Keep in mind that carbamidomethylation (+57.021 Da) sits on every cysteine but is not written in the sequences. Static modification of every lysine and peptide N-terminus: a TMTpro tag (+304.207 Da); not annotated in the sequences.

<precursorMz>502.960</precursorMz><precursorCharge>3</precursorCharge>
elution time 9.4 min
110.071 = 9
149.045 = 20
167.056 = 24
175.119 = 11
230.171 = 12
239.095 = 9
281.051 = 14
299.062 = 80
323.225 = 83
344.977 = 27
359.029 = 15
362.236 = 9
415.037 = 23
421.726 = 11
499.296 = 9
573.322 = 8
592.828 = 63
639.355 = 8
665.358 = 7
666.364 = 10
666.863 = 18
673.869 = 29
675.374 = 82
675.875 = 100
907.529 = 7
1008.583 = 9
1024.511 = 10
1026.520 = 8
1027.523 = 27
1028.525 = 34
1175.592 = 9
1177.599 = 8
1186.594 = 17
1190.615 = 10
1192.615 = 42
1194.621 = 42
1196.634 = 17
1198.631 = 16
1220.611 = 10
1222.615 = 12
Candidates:
1. GHTGRDQK, probability 90%
PTMs: only the fixed ones
Share of listed intensity explained: 6%
Backbone bonds with an ion: 3 of 7
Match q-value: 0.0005
Organism: Mus musculus
Order not fixed by the main ion series: G4-K8
Marked peaks:
907.529	y5
1008.583	y6
573.322	y7++
362.236	b1
499.296	b2
639.355	b4-H2O
110.071	immonium H

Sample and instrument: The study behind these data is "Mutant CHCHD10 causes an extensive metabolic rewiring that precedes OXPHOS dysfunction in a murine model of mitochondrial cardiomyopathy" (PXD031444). The origin of the sample is Mus musculus. Experimental condition: material: heart. The digest was prepared with trypsin. Instrument: Orbitrap Fusion Lumos (fragmentation by HCD).